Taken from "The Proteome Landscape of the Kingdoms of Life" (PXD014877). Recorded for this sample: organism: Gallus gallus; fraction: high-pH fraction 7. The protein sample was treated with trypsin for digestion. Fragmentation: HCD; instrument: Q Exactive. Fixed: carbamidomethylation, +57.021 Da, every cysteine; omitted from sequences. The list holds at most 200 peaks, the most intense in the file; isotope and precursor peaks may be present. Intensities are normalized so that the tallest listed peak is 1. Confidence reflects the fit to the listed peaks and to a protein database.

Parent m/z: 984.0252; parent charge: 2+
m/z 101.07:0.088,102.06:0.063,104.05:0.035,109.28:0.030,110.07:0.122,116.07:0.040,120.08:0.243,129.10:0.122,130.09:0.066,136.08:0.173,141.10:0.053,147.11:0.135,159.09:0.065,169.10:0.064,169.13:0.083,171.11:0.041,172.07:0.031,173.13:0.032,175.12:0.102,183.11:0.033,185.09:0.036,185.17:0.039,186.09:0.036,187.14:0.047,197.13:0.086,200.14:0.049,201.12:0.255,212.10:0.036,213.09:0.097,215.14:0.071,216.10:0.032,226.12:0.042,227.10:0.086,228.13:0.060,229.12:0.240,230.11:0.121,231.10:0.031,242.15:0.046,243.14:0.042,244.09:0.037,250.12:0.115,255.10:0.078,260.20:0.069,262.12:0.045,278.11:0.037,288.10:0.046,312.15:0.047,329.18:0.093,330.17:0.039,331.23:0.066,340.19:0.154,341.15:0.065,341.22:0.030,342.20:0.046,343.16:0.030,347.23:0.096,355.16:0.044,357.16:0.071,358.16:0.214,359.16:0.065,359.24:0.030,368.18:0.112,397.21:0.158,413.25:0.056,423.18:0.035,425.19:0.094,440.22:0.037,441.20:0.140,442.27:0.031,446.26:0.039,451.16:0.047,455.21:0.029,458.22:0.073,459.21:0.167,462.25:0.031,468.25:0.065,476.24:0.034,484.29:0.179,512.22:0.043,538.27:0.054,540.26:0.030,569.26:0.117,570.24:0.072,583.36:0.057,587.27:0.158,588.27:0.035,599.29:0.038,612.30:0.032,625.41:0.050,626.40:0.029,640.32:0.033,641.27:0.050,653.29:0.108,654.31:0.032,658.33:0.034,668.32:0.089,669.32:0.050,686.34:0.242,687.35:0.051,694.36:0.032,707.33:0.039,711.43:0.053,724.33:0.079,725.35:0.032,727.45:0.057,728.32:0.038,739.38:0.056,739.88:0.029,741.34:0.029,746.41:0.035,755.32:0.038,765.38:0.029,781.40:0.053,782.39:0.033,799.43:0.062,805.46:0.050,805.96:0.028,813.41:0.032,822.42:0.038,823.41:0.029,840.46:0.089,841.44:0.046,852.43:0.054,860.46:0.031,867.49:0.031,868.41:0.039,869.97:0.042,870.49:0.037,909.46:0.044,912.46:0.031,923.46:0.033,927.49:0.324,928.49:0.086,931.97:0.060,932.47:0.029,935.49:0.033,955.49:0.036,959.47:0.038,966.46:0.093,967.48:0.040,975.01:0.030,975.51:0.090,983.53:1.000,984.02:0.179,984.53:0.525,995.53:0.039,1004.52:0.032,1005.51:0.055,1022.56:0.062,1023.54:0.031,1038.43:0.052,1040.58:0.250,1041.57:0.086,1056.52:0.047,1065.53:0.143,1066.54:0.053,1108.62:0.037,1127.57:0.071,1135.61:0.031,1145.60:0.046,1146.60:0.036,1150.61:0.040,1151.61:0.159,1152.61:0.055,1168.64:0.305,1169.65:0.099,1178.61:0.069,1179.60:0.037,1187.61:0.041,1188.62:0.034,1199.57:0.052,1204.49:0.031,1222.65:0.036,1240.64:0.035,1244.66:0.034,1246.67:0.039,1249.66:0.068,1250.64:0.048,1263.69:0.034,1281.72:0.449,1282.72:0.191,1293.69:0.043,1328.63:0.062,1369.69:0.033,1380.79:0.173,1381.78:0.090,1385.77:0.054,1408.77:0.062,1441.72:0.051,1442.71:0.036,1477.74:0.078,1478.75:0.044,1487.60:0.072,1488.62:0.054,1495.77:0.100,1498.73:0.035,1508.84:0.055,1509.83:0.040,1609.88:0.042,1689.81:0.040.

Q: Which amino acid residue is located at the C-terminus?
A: K (lysine).

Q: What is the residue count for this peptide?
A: Number of residues: 17.

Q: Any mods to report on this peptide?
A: No, none.

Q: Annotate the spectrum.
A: 101.07: Q immonium | 102.06: E immonium | 110.07: H immonium | 129.10: y1-H2O | 130.09: y1-NH3 | 147.11: y1 | 200.14: int QV-CO | 201.12: a2 | 212.10: int TQ-H2O | 213.09: int ET-H2O | 215.14: int LE-CO | 228.13: int QV | 229.12: b2 | 230.11: int TQ | 231.10: int ET | 242.15: int IQ | 243.14: int LE | 260.20: y2 | 329.18: int TQV | 330.17: a3 | 341.22: int QVI | 347.23: y3 | 358.16: b3 | 441.20: b4-H2O | 442.27: int TQVI | 458.22: int ETQV | 459.21: b4 | 484.29: y4 | 569.26: b5-H2O | 570.24: b5-NH3 | 583.36: y5 | 587.27: b5 | 588.27: b5 M+1 | 668.32: b6-H2O | 669.32: b6-NH3 | 686.34: b6 | 746.41: y13-NH3^2 | 782.39: b7-NH3 | 840.46: y7 | 869.97: y15^2 | 909.46: b8-H2O | 975.51: precursor-NH3^2 | 1022.56: b9-H2O | 1023.54: b9-NH3 | 1151.61: y10-NH3 | 1152.61: y10-NH3 M+1 | 1168.64: y10 | 1169.65: y10 M+1 | 1281.72: y11 | 1282.72: y11 M+1 | 1380.79: y12 | 1381.78: y12 M+1 | 1508.84: y13 | 1509.83: y13 M+1 | 1609.88: y14

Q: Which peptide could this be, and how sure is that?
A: DLETQVIQLSEQVHSLK
Match confidence: 99%

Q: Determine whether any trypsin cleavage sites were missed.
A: No missed cleavages.

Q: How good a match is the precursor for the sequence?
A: theoretical_mz=984.0258; error=-0.6 ppm.